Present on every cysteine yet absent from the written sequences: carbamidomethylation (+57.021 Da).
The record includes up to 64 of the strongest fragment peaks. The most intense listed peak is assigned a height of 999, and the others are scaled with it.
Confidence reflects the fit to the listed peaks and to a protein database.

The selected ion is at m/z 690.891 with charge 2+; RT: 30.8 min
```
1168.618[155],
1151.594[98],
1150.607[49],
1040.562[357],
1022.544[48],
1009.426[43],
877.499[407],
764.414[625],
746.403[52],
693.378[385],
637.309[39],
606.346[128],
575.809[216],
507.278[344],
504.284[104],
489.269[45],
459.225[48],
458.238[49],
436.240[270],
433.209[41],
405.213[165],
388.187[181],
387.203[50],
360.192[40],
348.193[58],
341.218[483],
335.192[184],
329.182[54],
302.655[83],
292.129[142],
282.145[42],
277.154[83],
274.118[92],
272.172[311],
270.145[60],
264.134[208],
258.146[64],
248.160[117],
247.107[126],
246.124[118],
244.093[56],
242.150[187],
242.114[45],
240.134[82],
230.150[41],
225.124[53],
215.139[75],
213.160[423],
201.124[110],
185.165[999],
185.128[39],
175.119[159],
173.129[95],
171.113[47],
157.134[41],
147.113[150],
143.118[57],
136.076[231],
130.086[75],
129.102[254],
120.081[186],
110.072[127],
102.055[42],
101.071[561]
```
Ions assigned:
y1: 147.11
y2: 248.16
y3: 335.19
y4: 436.24
y5: 507.28
y6: 606.35
y7: 693.38
y8: 764.41
y9: 877.50
y10: 1040.56
y11: 1168.62
b2: 213.16
b3: 341.22
b4: 504.28
y1-18: 129.10
y1-17: 130.09
y2-18: 230.15
y5-18: 489.27
y8-18: 746.40
y10-18: 1022.54
y11-18: 1150.61
y11-17: 1151.59
y11-18(2+): 575.81
a2: 185.17
int. VA-28: 143.12
int. LA-28: 157.13
int. VA: 171.11
int. LA: 185.13
int. ASV-18: 240.13
int. IQ: 242.15
int. ASV: 258.15
int. QY-28: 264.13
int. YL: 277.15
int. QY: 292.13
int. ASVA: 329.18
int. YLA: 348.19
int. IQY: 405.21
imm Q: 101.07
imm Y: 136.08
Interpretation: VIQYLASVATSTK
Estimated probability: 99%
Competing matches: n/a
PTMs: none; Monoisotopic mass: 1379.7660 Da; Cleavages seen: 11 of 12; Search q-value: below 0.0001; Protein's organism: Echinococcus multilocularis; Precursor neutral mass: 1379.767 Da; Order not shown by the fragments: V1-I2

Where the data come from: In terms of species, the sample is from Echinococcus multilocularis. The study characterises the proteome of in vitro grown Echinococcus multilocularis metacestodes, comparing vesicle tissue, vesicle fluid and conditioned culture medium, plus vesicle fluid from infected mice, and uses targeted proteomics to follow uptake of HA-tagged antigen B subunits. Experimental condition: material: metacestode vesicle tissue; method: nanoLC C18, Q Exactive, data-dependent label-free. Digestion was done with trypsin. The data were collected using HCD fragmentation.